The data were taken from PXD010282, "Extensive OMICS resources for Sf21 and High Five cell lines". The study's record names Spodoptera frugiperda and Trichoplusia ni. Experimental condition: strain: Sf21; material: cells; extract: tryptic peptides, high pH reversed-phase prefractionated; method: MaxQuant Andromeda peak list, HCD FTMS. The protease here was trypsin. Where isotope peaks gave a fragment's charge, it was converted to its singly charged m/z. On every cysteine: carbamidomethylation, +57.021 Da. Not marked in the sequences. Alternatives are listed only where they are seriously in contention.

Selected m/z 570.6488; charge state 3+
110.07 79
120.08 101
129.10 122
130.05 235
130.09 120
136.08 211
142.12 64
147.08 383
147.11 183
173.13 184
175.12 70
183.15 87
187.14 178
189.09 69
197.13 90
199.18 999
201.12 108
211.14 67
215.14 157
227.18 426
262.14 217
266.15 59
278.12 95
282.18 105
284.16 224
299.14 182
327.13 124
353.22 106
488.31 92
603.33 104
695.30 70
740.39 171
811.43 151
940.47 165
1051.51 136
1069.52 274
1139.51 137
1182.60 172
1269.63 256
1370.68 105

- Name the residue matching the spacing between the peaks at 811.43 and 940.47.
  They sit 129.04 apart, and that matches glutamate (E) (residue mass 129.04).

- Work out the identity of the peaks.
  147.11: y1 | 262.14: y2 | 488.31: y4 | 603.33: y5 | 740.39: y6 | 811.43: y7 | 940.47: y8 | 1069.52: y9 | 1182.60: y10 | 1269.63: y11 | 1370.68: y12 | 227.18: b2 | 129.10: y1-H2O | 130.09: y1-NH3 | 1051.51: y9-H2O | 199.18: a2 | 173.13: internal SL-CO | 187.14: internal LT-CO | 189.09: internal TS | 197.13: internal LT-H2O | 201.12: internal SL | 215.14: internal LT | 110.07: immonium H

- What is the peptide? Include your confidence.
  * LLLTSLEEAHDLLDK (99%)

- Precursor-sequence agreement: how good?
  The expected m/z is 570.6488, making the error -0.1 ppm.